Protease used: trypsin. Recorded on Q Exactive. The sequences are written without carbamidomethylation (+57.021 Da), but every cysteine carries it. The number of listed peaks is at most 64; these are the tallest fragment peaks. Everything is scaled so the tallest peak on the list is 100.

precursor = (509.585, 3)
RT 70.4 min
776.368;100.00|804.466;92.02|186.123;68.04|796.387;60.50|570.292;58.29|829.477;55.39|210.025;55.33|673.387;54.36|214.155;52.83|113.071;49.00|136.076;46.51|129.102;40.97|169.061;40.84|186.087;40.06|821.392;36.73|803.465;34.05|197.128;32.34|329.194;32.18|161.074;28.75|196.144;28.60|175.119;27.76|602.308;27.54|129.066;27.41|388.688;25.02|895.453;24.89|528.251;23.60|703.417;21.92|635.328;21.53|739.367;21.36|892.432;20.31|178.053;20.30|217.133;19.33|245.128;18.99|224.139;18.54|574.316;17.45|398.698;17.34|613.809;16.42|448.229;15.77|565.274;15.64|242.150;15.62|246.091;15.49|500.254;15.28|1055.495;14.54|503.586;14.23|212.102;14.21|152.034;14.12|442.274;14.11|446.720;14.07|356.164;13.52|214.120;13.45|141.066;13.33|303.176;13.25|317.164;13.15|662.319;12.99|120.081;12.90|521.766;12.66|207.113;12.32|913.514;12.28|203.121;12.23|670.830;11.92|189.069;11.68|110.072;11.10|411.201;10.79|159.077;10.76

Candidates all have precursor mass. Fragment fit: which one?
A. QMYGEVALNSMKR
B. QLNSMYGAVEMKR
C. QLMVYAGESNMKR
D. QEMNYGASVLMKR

Choice C (QLMVYAGESNMKR).

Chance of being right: 0.90
Peak identities:
y1 175.119
y7 821.392
y7++ 411.201
y8++ 446.720
y9 1055.495
y9++ 528.251
b2 242.150
b5 635.328
b8 892.432
b2-H2O 224.139
b3-NH3 356.164
a2 214.155
p-H2O+++ 503.586
immonium Y 136.076
Looks chimeric with: GQNSPFVGHCLPGR [z=3] - b2 186.087, y3 329.194, y4 442.274, y5 602.308, y6 739.367, y7 796.387, y8 895.453